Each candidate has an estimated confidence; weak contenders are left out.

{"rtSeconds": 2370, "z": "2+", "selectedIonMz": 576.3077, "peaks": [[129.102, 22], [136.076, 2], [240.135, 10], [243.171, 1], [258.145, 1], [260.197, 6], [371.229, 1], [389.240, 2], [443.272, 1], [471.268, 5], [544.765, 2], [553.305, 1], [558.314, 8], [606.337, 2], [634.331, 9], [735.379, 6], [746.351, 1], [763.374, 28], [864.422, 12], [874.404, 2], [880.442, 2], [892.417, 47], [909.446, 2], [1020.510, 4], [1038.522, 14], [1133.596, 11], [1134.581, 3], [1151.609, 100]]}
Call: RQSVYEEKL - high
PTMs: none; Chemical formula: C50H82N14O17; Calculated mass: 1150.5982 Da; Protein: Eukaryotic translation initiation factor 3 subunit A (EIF3A, Q14152); Protein positions: 768-776; Organism: Homo sapiens; Order not fixed by the main ion series: R1-V4
Peak annotations:
imm. Y 136.08
y2-NH3 243.17
y2 260.20
y3-H2O 371.23
y3 389.24
a4 443.27
b4 471.27
a5 606.34
b5 634.33
a6 735.38
b6-NH3 746.35
b6 763.37
a7 864.42
b7-H2O 874.40
b7 892.42
b8 1020.51
precursor 1151.61

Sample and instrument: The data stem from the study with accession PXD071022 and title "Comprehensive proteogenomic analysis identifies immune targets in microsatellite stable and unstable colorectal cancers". The sample is from Homo sapiens. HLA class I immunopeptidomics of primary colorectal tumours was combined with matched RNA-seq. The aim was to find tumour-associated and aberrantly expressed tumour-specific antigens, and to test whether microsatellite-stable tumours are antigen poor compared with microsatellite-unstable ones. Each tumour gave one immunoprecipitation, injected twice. Measurement was carried out with no protease digestion. Instrument for these spectra: Orbitrap Ascend.